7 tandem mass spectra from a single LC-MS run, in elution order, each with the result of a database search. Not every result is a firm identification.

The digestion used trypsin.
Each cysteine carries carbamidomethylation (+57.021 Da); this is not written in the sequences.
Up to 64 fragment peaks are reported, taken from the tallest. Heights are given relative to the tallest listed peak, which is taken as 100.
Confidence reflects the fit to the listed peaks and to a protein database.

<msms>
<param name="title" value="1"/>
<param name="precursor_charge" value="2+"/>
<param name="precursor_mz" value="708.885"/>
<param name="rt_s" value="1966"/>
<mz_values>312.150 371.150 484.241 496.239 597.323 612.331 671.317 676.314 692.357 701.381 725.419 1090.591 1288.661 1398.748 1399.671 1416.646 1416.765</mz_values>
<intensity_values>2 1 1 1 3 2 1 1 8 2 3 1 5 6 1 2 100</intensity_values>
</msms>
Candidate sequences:
* KPTGDLIPVDYAK (90%)
Modifications: none | Intensity explained: 86%
Annotation: 496.24 = y4, 612.33 = b6, 692.36 = y6, 725.42 = b7, 1090.59 = y10, 1288.66 = y12, 1416.77 = precursor

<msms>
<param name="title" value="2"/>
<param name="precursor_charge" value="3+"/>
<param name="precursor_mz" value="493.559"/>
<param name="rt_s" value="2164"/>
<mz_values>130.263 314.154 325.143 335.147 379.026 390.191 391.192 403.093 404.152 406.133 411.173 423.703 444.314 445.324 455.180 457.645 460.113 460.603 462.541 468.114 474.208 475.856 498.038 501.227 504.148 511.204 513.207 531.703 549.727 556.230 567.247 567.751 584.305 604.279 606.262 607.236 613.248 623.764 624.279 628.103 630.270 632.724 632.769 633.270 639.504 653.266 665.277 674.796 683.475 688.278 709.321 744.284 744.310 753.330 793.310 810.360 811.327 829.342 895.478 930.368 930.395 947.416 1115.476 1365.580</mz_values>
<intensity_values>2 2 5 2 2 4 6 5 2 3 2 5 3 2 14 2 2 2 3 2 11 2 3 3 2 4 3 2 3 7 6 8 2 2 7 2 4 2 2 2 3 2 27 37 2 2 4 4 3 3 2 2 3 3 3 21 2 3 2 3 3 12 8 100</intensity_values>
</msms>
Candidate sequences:
* ITMWHGFSEADGK (99%)
Modifications: none | Intensity explained: 67%
Annotation: 390.19 = y4, 455.18 = internal-MWH, 474.21 = y9++, 501.23 = y5-H2O, 556.23 = internal-TMWH, 567.25 = y10++, 606.26 = y6, 623.76 = y11-H2O++, 632.77 = y11++, 633.27 = y11++ iso1, 674.80 = y12-NH3++, 753.33 = y7, 810.36 = y8, 930.40 = y9-NH3, 947.42 = y9, 1115.48 = y10-H2O, 1365.58 = y12

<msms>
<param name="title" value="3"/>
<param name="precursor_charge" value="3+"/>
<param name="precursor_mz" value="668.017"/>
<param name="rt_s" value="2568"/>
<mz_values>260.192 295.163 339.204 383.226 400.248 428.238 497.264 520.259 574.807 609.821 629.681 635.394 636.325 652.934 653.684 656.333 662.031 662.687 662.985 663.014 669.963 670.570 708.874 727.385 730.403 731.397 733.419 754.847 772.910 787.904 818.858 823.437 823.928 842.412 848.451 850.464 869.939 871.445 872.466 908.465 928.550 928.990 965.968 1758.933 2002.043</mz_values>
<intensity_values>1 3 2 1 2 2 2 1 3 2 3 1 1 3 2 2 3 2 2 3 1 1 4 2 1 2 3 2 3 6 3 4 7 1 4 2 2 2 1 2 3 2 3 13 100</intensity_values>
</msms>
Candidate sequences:
* DKLADLQANGKDPFQITK (90%)
Modifications: none | Intensity explained: 20%
Annotation: 339.20 = b3-H2O, 428.24 = b8++, 609.82 = y11++, 629.68 = y17+++, 662.03 = precursor-H2O+++, 730.40 = y13++, 733.42 = y6, 787.90 = y14++, 823.44 = y15++, 848.45 = y7, 871.45 = y16-NH3++, 1758.93 = y16

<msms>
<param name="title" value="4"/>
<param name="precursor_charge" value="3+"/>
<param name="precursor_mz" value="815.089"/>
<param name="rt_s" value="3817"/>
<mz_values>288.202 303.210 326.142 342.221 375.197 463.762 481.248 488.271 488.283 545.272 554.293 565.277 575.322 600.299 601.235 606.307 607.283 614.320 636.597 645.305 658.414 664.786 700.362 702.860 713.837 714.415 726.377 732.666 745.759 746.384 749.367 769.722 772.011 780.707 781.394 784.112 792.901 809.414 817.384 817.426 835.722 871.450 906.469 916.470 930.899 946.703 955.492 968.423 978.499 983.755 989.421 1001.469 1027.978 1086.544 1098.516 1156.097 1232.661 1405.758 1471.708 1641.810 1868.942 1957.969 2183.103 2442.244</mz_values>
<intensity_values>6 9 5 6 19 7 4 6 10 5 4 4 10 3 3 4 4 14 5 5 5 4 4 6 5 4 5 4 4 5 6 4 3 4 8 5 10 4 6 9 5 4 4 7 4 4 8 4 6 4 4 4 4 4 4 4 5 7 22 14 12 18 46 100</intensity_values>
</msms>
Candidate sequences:
* FINLSGGIGIPYKPDQEPNDIR (99%)
Modifications: none | Intensity explained: 36%
Annotation: 288.20 = y2, 375.20 = b3, 488.28 = b4, 575.32 = b5, 606.31 = y10++, 614.32 = y5, 792.90 = y13++, 809.41 = precursor-NH3+++, 906.47 = y16++, 955.49 = b18-NH3++, 978.50 = y18++, 1232.66 = b12, 1471.71 = y12, 1641.81 = y14, 1868.94 = y17, 2183.10 = y20

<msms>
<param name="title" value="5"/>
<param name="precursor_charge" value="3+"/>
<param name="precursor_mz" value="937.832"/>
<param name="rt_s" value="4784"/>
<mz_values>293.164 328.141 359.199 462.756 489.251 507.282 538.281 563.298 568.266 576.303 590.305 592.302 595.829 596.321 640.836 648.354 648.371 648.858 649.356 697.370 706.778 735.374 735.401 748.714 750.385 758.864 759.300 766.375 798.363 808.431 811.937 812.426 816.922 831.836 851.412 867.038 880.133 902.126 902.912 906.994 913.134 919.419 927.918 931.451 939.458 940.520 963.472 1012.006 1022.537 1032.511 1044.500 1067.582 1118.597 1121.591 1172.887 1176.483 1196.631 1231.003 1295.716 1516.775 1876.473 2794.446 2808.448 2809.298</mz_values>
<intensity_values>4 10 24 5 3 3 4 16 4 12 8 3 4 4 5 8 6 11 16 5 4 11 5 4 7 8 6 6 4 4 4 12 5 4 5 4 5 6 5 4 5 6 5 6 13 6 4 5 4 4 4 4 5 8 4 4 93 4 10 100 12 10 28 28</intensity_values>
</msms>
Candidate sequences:
* GLIAHYTAIANAVPETPLIMYNVPSR (65%)
* GLIAHYTAIANAVPETPIIMYNVPSR (25%)
Annotation under the best match: 359.20 = y3, 538.28 = y9-NH3++, 563.30 = b11++, 590.31 = b12-NH3++, 648.35 = b13++, 648.86 = b13++ iso1, 649.36 = b13++ iso2, 735.37 = y6, 750.39 = y13-NH3++, 808.43 = y14++, 811.94 = b16++, 940.52 = b9, 1196.63 = b12, 1295.72 = b13, 1516.78 = y13

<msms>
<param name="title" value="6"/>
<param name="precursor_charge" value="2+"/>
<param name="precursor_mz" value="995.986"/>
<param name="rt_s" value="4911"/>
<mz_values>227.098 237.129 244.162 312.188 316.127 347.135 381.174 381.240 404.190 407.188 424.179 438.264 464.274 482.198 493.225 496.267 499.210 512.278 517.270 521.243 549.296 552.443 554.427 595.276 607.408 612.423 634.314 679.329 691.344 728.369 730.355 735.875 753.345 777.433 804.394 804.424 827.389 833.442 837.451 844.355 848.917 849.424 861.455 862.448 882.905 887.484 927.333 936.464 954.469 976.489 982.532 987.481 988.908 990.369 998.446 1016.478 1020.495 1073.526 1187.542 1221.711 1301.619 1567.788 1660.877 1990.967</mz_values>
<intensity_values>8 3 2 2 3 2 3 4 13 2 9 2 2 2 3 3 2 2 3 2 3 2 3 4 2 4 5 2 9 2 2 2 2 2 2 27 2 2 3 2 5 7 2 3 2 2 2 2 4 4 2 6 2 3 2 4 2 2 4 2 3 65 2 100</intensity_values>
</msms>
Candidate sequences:
* FFEPLGIGNPDWTLCPK (99%)
Modifications: only the fixed ones | Intensity explained: 70%
Annotation: 244.16 = y2, 404.19 = y3, 424.18 = b3, 517.27 = y4, 521.24 = b4, 634.31 = b5, 679.33 = y12++, 691.34 = b6, 735.88 = y13++, 804.39 = y6, 804.42 = b7, 848.92 = y15++, 849.42 = y15++ iso1, 861.46 = b8, 987.48 = precursor-NH3++, 1016.48 = y8, 1187.54 = y10, 1567.79 = y14, 1990.97 = precursor

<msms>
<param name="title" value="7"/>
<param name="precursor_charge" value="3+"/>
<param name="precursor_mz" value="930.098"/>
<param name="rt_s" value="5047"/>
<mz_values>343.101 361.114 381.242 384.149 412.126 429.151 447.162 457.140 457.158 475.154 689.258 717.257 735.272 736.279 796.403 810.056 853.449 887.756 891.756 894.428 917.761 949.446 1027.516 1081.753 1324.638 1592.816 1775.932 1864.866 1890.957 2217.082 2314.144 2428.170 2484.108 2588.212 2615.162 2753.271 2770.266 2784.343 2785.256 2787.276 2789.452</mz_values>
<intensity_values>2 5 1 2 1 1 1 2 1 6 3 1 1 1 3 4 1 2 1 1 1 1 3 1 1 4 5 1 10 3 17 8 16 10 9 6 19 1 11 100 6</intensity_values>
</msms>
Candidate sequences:
* EACNPYYDALPAVVQEYMDKVNAK (90%)
Modifications: only the fixed ones | Intensity explained: 28%
Annotation: 343.10 = b3-H2O, 361.11 = b3, 447.16 = a4, 457.16 = b4-H2O, 475.15 = b4, 717.26 = b6-H2O, 735.27 = b6, 796.40 = y14++, 1027.52 = y18++, 1324.64 = y11, 1775.93 = y16, 1890.96 = y17, 2217.08 = y19, 2314.14 = y20, 2428.17 = y21, 2588.21 = y22